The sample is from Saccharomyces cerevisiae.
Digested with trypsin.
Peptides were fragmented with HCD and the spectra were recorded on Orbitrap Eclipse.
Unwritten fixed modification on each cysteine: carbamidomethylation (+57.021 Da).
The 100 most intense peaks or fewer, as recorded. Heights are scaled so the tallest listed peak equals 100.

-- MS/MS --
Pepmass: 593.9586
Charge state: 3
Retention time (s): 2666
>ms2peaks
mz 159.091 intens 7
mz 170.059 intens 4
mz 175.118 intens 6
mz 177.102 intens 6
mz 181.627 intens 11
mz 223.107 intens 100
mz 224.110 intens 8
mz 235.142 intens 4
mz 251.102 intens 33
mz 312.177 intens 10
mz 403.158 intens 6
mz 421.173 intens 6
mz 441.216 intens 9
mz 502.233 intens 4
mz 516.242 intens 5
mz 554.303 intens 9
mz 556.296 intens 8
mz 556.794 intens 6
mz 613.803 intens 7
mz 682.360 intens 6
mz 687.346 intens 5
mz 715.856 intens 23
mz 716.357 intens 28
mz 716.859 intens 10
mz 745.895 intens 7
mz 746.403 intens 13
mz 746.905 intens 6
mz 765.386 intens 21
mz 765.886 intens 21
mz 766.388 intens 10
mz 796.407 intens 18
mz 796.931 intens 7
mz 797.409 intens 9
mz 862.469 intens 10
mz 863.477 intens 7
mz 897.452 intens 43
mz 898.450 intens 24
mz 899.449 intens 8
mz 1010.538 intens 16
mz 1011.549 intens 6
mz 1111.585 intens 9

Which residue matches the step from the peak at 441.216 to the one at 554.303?
The peaks are 113.087 apart, matching leucine or isoleucine (L/I) with residue mass 113.084.

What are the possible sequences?
SYVGFDTITNQIEHR (0.99)

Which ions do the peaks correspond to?
175.12: y1 | 312.18: y2 | 441.22: y3 | 554.30: y4 | 682.36: y5 | 796.41: y6 | 897.45: y7 | 1010.54: y8 | 1111.59: y9 | 556.30: y9²⁺ | 613.80: y10²⁺ | 687.35: y11²⁺ | 715.86: y12²⁺ | 765.39: y13²⁺ | 251.10: b2 | 223.11: a2 | 421.17: GFDT internal | 224.11: a2 M+1 | 556.79: y9²⁺ M+1 | 716.36: y12²⁺ M+1 | 716.86: y12²⁺ M+2 | 765.89: y13²⁺ M+1 | 766.39: y13²⁺ M+2 | 797.41: y6 M+1 | 898.45: y7 M+1 | 899.45: y7 M+2 | 1011.55: y8 M+1